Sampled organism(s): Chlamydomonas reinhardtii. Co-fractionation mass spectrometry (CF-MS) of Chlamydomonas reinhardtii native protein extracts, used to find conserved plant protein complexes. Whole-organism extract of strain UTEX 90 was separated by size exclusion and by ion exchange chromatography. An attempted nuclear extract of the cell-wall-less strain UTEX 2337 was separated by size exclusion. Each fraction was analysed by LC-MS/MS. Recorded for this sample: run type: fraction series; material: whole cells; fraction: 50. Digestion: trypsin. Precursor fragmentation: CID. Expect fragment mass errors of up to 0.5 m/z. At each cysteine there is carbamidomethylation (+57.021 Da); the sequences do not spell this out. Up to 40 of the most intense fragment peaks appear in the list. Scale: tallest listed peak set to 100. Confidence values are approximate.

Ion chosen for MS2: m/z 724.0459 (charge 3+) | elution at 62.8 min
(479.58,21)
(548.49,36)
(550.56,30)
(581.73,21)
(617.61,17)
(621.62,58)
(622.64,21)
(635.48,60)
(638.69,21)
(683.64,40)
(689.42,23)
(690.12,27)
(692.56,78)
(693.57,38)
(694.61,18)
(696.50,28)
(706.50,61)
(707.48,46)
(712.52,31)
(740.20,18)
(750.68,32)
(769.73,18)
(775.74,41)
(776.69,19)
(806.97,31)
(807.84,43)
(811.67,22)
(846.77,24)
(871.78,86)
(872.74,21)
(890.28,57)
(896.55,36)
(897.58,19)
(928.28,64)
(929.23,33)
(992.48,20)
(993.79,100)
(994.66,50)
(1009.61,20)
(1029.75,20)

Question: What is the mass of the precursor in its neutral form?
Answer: With 1.00728 as the proton mass, (m/z − 1.00728) × 3 = 2169.116 Da.

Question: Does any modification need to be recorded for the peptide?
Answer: No, none to report.

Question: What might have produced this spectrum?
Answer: LAMLELEEALHDIAAAFNAK - 99%

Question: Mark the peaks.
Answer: 993.79 -> y18++, 871.78 -> y16++, 692.56 -> y7+, 928.28 -> y17++, 621.62 -> y6+ or y12++, 775.74 -> b14++, 683.64 -> b12++, 693.57 -> y7+ iso1, 548.49 -> b10-H2O++, 750.68 -> y14++, 806.97 -> y15++, 550.56 -> y5+, 846.77 -> b16++, 479.58 -> y4+, 581.73 -> y16+++, 740.20 -> b13++

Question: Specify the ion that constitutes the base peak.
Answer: It is y18++ at m/z 993.79: the last 18 residues (MLELEEALHDIAAAFNAK), charge 2+.